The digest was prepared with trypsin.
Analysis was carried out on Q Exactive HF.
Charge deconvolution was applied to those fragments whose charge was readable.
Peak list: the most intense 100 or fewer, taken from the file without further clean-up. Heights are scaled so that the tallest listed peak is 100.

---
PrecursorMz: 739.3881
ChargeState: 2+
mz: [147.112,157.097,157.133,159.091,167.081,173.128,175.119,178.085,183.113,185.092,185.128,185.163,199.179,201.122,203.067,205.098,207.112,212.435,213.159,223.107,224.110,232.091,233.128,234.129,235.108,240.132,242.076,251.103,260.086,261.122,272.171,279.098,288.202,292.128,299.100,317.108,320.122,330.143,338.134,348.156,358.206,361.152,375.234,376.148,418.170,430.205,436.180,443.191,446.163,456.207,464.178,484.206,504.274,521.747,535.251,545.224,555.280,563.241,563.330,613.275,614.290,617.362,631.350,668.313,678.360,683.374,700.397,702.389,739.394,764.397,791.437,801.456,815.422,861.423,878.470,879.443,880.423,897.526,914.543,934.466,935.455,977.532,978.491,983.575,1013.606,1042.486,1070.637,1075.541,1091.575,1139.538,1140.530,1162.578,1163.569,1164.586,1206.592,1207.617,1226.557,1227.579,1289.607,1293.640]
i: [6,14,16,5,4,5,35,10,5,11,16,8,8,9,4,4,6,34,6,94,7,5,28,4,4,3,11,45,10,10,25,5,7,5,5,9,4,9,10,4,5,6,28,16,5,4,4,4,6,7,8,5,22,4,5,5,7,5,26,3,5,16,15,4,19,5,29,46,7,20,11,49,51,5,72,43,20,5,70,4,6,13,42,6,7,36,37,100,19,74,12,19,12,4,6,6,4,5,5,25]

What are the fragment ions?
a2 at 157.133; y1 at 175.119; b2 at 185.128; y2 at 288.202; b5-17 at 484.206; y4 at 563.330; y5 at 678.360; y6 at 791.437; y7 at 878.470; y8 at 977.532; y9 at 1091.575; y10 at 1206.592; y11 at 1293.640

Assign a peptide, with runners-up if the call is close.
LASDNVSIDQFLR
Probability: 99%
Close rivals: -

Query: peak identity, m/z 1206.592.
Peak at m/z 1206.592, assigned y10: the last 10 residues (DNVSIDQFLR), charge 1+.